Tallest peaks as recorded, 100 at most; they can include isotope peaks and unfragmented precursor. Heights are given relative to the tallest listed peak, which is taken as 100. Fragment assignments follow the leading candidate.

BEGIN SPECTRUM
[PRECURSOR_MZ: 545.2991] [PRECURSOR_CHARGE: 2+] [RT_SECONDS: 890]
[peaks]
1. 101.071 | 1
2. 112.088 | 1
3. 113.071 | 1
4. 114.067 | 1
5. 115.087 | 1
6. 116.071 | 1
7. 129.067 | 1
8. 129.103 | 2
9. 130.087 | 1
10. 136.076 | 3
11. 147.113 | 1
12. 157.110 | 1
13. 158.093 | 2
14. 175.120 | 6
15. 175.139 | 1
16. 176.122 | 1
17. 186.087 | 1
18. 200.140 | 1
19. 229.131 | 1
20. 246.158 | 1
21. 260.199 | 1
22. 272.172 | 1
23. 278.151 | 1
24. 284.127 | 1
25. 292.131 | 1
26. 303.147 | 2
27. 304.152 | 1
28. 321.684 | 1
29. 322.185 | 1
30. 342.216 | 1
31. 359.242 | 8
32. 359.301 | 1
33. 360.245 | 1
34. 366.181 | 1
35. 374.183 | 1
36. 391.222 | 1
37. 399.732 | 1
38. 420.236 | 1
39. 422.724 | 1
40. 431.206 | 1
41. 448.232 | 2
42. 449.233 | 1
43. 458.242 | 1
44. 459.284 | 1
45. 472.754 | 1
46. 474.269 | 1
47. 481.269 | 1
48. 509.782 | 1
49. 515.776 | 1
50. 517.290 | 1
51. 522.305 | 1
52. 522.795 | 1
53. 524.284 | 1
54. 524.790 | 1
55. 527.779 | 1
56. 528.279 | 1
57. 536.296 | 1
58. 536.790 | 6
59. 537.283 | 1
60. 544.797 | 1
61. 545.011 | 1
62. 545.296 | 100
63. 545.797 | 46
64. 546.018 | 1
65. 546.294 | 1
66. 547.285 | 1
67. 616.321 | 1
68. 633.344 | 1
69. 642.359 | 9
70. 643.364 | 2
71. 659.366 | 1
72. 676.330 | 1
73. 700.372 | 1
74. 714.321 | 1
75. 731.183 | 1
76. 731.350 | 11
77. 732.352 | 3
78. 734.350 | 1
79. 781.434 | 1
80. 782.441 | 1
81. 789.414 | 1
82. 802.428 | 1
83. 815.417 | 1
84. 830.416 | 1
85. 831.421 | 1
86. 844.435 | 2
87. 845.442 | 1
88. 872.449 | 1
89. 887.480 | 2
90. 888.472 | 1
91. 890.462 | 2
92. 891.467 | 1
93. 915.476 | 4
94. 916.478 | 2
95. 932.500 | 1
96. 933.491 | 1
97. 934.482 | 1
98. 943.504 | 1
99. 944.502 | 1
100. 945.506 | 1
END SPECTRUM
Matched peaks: [(175.120, "y1"), (246.158, "y2"), (359.242, "y3"), (474.269, "y4"), (642.359, "y6"), (321.684, "y6^2+"), (399.732, "y7^2+"), (481.269, "y8^2+"), (129.067, "b2"), (292.131, "b3"), (448.232, "b4"), (616.321, "b6"), (731.350, "b7"), (366.181, "b7^2+"), (844.435, "b8"), (422.724, "b8^2+"), (915.476, "b9"), (458.242, "b9^2+"), (157.110, "y1-H2O"), (158.093, "y1-NH3"), (229.131, "y2-NH3"), (342.216, "y3-NH3"), (781.434, "y7-NH3"), (391.222, "y7-NH3^2+"), (944.502, "y8-NH3"), (472.754, "y8-NH3^2+"), (431.206, "b4-NH3"), (714.321, "b7-NH3"), (101.071, "a2"), (420.236, "a4"), (887.480, "a9"), (536.296, "prec-H2O^2+"), (545.296, "prec^2+"), (284.127, "internal PAD"), (112.088, "imm R-NH3"), (136.076, "imm Y"), (176.122, "y1 M+1"), (322.185, "y6^2+ M+1"), (360.245, "y3 M+1"), (449.233, "b4 M+1"), (545.797, "prec^2+ M+1"), (546.294, "prec^2+ M+2"), (643.364, "y6 M+1"), (732.352, "b7 M+1"), (782.441, "y7-NH3 M+1"), (845.442, "b8 M+1"), (916.478, "b9 M+1"), (945.506, "y8-NH3 M+1")]
Possible peptides:
  GAYRPADLAR (prob. 99%)
PTMs: none
Elemental formula: C47H76N16O14
Calculated mass: 1088.5727 Da
Precursor error: +10.0 ppm
Share of listed intensity explained: 86%
Cleavages seen: 7 of 9
From protein: Glutamate synthase domain-containing protein 2 (SAMN02745219_02632, A0A1M6JKA8)
Observed mass: 1088.584 Da
Specificity: one end was not made by the enzyme

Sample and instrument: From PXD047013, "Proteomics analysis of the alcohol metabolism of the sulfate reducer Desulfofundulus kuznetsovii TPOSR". Biological source: Desulfofundulus sp. TPOSR. Recorded for this sample: strain: TPOSR (DSM 110707); genome: GCF_011393055.1; material: cells; treatment: lactate (20 mM) as electron donor; time: mid-exponential phase. Digestion protease: trypsin. The instrument was Orbitrap Exploris 480, and the fragmentation method was HCD.